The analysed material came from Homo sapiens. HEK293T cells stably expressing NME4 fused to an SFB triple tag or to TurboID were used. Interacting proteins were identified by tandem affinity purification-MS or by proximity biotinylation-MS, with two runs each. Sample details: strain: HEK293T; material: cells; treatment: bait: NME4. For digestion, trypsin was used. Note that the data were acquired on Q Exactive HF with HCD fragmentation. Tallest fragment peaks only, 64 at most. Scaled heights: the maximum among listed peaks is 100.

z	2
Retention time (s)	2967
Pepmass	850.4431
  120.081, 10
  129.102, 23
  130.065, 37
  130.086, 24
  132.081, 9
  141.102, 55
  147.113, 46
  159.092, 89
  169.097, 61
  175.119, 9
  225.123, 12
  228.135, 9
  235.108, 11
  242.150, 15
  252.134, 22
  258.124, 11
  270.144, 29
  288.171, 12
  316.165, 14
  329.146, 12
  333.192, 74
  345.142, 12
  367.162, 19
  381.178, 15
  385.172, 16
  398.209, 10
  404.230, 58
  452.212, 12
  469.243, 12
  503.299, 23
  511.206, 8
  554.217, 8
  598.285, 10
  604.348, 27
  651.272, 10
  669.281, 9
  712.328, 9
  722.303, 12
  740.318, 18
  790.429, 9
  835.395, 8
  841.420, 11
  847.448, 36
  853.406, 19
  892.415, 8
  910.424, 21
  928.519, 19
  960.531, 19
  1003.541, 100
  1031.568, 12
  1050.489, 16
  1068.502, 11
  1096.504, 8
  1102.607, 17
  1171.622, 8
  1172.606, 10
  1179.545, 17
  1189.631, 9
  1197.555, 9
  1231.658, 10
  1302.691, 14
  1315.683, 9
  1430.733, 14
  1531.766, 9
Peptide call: (ac)-QVQAEVPGSPIFVMR
Match confidence: less likely
Neutral mass: 1698.872 Da
Fragment matches:
  120.081 imm F
  175.119 y1
  242.150 a2
  252.134 b2-H2O
  270.144 b2
  329.146 int(QAE)
  381.178 b3-NH3
  398.209 b3
  452.212 b4-NH3
  469.243 b4
  598.285 b5
  1003.541 y9
  1102.607 y10
  1231.658 y11
  1302.691 y12
  1430.733 y13